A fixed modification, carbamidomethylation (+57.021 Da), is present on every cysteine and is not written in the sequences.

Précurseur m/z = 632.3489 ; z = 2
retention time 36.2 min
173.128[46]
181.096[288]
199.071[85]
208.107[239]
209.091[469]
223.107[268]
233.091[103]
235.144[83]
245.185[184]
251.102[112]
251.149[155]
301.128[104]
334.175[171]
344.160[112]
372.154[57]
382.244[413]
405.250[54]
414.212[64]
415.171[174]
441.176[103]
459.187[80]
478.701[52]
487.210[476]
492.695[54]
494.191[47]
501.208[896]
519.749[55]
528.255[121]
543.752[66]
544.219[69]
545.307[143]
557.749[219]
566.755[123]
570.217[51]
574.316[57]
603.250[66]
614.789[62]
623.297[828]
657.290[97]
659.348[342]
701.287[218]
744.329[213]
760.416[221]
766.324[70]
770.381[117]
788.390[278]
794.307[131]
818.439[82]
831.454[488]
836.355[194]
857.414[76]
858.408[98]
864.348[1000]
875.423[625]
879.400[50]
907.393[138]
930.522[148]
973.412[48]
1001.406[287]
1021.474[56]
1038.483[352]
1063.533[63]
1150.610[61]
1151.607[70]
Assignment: LGYVASVNALEK (prob. 90%)
Modifications: none
Theoretical neutral mass: 1262.6871 Da
Mass error: -3.0 ppm
Matched intensity: 10%
Bond coverage: 5 of 11
Protein match: Lysophospholipase NTE1 (NTE1, Q04958)
Order not fixed by the main ion series: G2-Y3, S6-V7, N8-K12
Matched peaks:
173.128[46] none
181.096[288] none
199.071[85] none
208.107[239] none
209.091[469] none
223.107[268] none
233.091[103] none
235.144[83] none
245.185[184] none
251.102[112] none
251.149[155] none
301.128[104] none
334.175[171] b3
344.160[112] none
372.154[57] none
382.244[413] none
405.250[54] none
414.212[64] none
415.171[174] none
441.176[103] none
459.187[80] none
478.701[52] none
487.210[476] none
492.695[54] none
494.191[47] none
501.208[896] none
519.749[55] none
528.255[121] none
543.752[66] none
544.219[69] none
545.307[143] none
557.749[219] none
566.755[123] none
570.217[51] none
574.316[57] y5
603.250[66] none
614.789[62] none
623.297[828] none
657.290[97] none
659.348[342] none
701.287[218] none
744.329[213] none
760.416[221] y7
766.324[70] none
770.381[117] none
788.390[278] none
794.307[131] none
818.439[82] none
831.454[488] y8
836.355[194] none
857.414[76] none
858.408[98] none
864.348[1000] none
875.423[625] none
879.400[50] none
907.393[138] none
930.522[148] y9
973.412[48] none
1001.406[287] none
1021.474[56] none
1038.483[352] none
1063.533[63] none
1150.610[61] y11
1151.607[70] y11 isotope

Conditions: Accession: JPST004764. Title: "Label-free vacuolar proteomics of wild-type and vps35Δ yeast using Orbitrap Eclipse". Sample species: Saccharomyces cerevisiae. Experimental condition: strain: BY4741; material: isolated vacuoles; genotype: vps35 deletion; time: stationary phase. Protease: trypsin. Spectra from Orbitrap Eclipse, fragmentation method HCD.